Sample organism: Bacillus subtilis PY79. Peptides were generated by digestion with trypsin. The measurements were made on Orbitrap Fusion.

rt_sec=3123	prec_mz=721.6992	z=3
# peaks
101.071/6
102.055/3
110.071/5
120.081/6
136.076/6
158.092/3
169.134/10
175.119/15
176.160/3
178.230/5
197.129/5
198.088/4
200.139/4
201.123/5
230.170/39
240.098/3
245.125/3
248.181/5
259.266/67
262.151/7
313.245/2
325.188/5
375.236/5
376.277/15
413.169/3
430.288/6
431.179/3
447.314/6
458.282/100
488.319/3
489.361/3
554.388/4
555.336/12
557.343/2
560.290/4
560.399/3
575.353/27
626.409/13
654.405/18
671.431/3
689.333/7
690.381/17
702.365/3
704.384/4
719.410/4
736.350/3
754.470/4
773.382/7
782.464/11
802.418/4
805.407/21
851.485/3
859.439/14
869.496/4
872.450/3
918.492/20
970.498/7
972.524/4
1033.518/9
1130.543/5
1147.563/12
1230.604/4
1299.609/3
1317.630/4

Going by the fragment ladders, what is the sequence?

With m/z 721.6992 and charge 3+, the precursor has a neutral mass of 2162.076 Da.

Starting from water plus a proton (19.018), the y series reads from the C-terminus:
y1 175.119: +156.101 = R
y2 262.151: +87.032 = S
y3 375.236: +113.085 = L/I
y4 488.319: +113.083 = L/I
y5 575.353: +87.034 = S
y6 690.381: +115.028 = D
y7 805.407: +115.026 = D
y8 918.492: +113.085 = L/I
y9 1033.518: +115.026 = D
y10 1147.563: +114.045 = N
Gap from the last y ion to MH+: 1015.52 = an unresolved gap

b-ion series, N-terminus onward, starting at 1.007 (a proton):
b ion 458.282: +457.275 = a gap that may be D + L/I, or E + V, or M + P, after taking off the terminal +229.16 (this step gives no order)
b ion 555.336: +97.054 = P
b ion 654.405: +99.069 = V
b ion 782.464: +128.059 = Q
b ion 869.496: +87.032 = S

From b 869.496, y 1147.563 and the neutral mass: 147.03 = M(+15.99)

These steps get as far as (457.275 Da)PVQSM[Oxidation]NDLDDSLLSR, leaving the gaps open. Any L could be I.

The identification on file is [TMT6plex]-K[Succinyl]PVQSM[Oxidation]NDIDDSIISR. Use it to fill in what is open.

Gap 457.275 -> [TMT6plex]-K[Succinyl] (457.274)
Its calculated mass is 2162.073 Da, and the precursor gives 2162.076.

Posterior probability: 90%
Matched peaks:
101.071,Imm-Q
158.092,y1-NH3
169.134,int(PV-CO)
175.119,y1
197.129,int(PV)
201.123,int(SI)
230.170,whole tag
245.125,y2-NH3
262.151,y2
325.188,int(PVQ)
375.236,y3
430.288,a1
431.179,int(IDDS)
458.282,b1
488.319,y4
555.336,b2
557.343,y5-H2O
575.353,y5
626.409,a3
654.405,b3
690.381,y6
754.470,a4
782.464,b4
805.407,y7
851.485,b5-H2O
869.496,b5
918.492,y8
1033.518,y9
1130.543,y10-NH3
1147.563,y10
1230.604,y11-CH4SO
1317.630,y12-CH4SO